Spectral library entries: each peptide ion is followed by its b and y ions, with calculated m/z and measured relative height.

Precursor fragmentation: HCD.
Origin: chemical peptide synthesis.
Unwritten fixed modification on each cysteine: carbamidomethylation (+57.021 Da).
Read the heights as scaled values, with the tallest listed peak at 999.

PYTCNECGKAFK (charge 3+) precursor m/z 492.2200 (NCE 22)
147.11 60 y1
261.12 170 b2
294.18 27 y2
355.69 89 y6++
362.17 40 b3
365.22 58 y3
420.21 20 y7++
477.23 48 y8++
522.20 31 b4
550.33 88 y5
557.24 117 y9++
591.24 65 b10++
607.77 999 y10++
636.24 45 b5
664.77 69 b11++
689.30 620 y11++
710.37 94 y6
765.29 61 b6
839.41 12 y7
953.45 27 y8

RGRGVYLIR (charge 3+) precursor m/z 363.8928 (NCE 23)
175.12 470 y1
185.62 130 b3++
214.13 69 b2
282.68 112 y4++
288.20 162 y2
345.20 123 b6++
401.29 327 y3
401.74 502 b7++
438.77 28 y7++
458.28 999 b8++
467.29 376 y8++
564.35 325 y4
720.44 98 y6
802.47 44 b7

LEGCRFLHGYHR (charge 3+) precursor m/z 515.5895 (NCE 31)
175.12 204 y1
243.13 113 b2
266.63 14 y4++
300.16 6 b3
308.65 3 b5++
312.18 34 y2
335.16 171 y5++
382.18 10 b6++
391.71 13 y6++
438.72 5 b7++
465.24 9 y7++
475.24 59 y3
507.25 68 b8++
532.26 399 y4
535.76 48 b9++
543.29 24 y8++
616.29 18 b5
617.30 22 b10++
623.31 38 y9++
651.82 999 y10++
669.32 152 y5
685.82 24 b11++
716.34 752 y11++
763.36 59 b6
782.41 20 y6
876.44 118 b7
929.47 17 y7
1013.50 9 b8
1070.52 3 b9
1233.58 11 b10

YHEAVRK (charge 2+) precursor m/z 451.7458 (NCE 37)
147.11 928 y1
301.13 486 b2
370.21 509 y6++
473.32 400 y4
602.36 999 y5

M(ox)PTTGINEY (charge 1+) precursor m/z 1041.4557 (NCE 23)
245.10 101 b2
311.12 10 y2
346.14 89 b3
425.17 181 y3
447.19 243 b4
504.21 171 b5
538.25 23 y4
595.27 52 y5
617.30 999 b6
696.32 399 y6
731.34 337 b7
797.37 352 y7
860.38 725 b8
894.42 120 y8

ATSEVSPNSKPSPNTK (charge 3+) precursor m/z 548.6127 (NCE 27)
147.11 7 y1
173.09 224 b2
248.16 14 y2
260.12 5 b3
322.17 10 y6++
386.22 3 y7++
389.17 31 b4
429.74 2 y8++
459.26 24 y4
486.76 9 y9++
488.24 12 b5
535.29 270 y10++
546.29 5 y5
575.27 3 b6
578.80 479 y11++
628.34 473 y12++
643.34 136 y6
672.32 3 b7
692.86 230 y13++
736.37 999 y14++
771.44 8 y7
786.90 42 y15++
858.47 9 y8
972.51 7 y9
1069.56 49 y10
1156.60 18 y11
1255.66 4 y12

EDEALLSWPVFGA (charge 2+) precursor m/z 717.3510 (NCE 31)
147.08 686 y2
245.08 833 b2
294.14 999 y3
374.12 299 b3
445.16 239 b4
490.27 450 y5
558.24 301 b5
944.44 300 b8
1140.56 97 b10

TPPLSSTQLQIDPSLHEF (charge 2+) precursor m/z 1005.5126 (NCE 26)
199.11 223 b2
409.24 122 b4
432.19 310 y3
729.36 999 y6
812.41 114 b8
844.38 324 y7
858.45 289 b16++
906.46 368 y16++
922.97 433 b17++
925.50 140 b9
954.99 667 y17++
957.47 150 y8
1085.53 157 y9
1166.64 247 b11
1198.61 178 y10
1281.67 433 b12
1811.92 127 y16

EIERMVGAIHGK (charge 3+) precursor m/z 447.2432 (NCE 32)
147.11 66 y1
171.10 38 y3++
204.13 260 y2
227.64 50 y4++
243.13 23 b2
263.16 36 y5++
264.64 8 b4++
291.67 117 y6++
341.19 726 y3
454.28 177 y4
484.78 145 y9++
500.27 6 b9++
525.31 122 y5
528.28 70 b4
549.30 450 y10++
582.34 999 y6
605.84 85 y11++
659.32 61 b5
681.40 106 y7
758.39 45 b6
812.44 16 y8
815.41 11 b7
886.45 16 b8
999.53 10 b9

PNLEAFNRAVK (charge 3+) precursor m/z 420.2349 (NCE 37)
147.11 547 y1
212.10 999 b2
246.18 93 y2
294.18 16 y5++
317.22 76 y3
325.19 165 b3
367.72 92 y6++
403.24 127 y7++
454.23 104 b4
467.76 75 y8++
471.74 55 b8++
473.32 96 y4
507.26 41 b9++
524.30 22 y9++
525.27 45 b5
581.32 19 y10++
587.36 392 y5
734.43 524 y6
805.47 919 y7
934.51 668 y8
942.48 23 b8
1013.52 15 b9
1047.59 29 y9

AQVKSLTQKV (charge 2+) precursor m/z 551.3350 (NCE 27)
118.09 16 y1
200.10 999 b2
246.18 485 y2
299.17 332 b3
364.72 16 b7++
374.24 78 y3
402.25 20 y7++
427.27 50 b4
428.75 18 b8++
451.79 274 y8++
475.29 191 y4
492.80 253 b9++
514.30 68 b5
515.82 133 y9++
588.37 72 y5
627.38 166 b6
675.40 417 y6
728.43 221 b7
803.50 528 y7
856.49 639 b8
902.57 566 y8
984.58 31 b9

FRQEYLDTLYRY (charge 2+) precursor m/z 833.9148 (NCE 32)
182.08 52 y1
304.18 178 b2
338.18 88 y2
432.24 40 b3
501.25 67 y3
527.25 82 b8++
561.28 149 b4
614.33 43 y4
715.38 892 y5
724.34 67 b5
743.38 245 b11++
760.38 49 y11++
830.40 213 y6
837.43 63 b6
943.49 236 y7
952.45 999 b7
1053.50 189 b8
1106.55 279 y8
1166.58 209 b9
1235.59 154 y9
1329.65 95 b10
1363.65 223 y10